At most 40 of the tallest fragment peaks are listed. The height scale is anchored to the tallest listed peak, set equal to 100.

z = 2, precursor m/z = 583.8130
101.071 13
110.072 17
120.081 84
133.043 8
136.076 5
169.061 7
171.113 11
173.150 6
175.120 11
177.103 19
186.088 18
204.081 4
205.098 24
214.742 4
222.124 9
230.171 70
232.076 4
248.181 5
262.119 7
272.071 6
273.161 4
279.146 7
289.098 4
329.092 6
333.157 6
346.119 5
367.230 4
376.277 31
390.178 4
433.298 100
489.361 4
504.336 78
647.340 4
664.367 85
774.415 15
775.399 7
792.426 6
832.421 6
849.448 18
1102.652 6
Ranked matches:
  IGFGQC[+57.0215]AGK[+229.1629]: secure
Mods: carbamidomethylation on C6 and a TMT 6/10/11-plex tag on K9
Elemental formula: C48[13C]4H84N13[15N]O14S
Calculated mass: 1165.6117 Da
Precursor mass error: -0.2 ppm
Intensity explained: 84%
Species: Homo sapiens
Precursor neutral mass: 1165.611 Da
Ions assigned:
- 101.071: Imm-Q
- 120.081: Imm-F
- 133.043: Imm-C(cam)
- 171.113: b2
- 177.103: internal GF-CO
- 186.088: internal GQ
- 204.081: internal C[+57.0215]A-CO
- 205.098: internal GF
- 230.171: intact tag
- 232.076: internal C[+57.0215]A
- 262.119: internal GFG
- 289.098: internal QC[+57.0215]
- 333.157: internal FGQ
- 346.119: internal GQC[+57.0215]
- 376.277: y1
- 390.178: internal GFGQ
- 433.298: y2
- 504.336: y3
- 647.340: y4-NH3
- 664.367: y4
- 775.399: y5-NH3
- 792.426: y5
- 832.421: y6-NH3
- 849.448: y6

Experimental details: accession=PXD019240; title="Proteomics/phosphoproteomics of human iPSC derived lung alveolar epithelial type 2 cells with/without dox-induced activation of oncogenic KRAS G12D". Sample origin: Homo sapiens. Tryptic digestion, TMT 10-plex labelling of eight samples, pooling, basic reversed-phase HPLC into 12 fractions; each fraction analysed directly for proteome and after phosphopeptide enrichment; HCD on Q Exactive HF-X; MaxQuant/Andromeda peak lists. Sample details: strain: iPSC line with NKX2-1 GFP and SFTPC tdTomato reporters; material: iPSC-derived alveolar epithelial type 2 cells; genotype: doxycycline-inducible KRAS G12D in AAVS1; extract: whole proteome; tmt mix: doxycycline vs vehicle. The proteins had been digested by trypsin. Recorded on Q Exactive HF-X. The software merged each recognised isotope cluster into one peak at charge 1.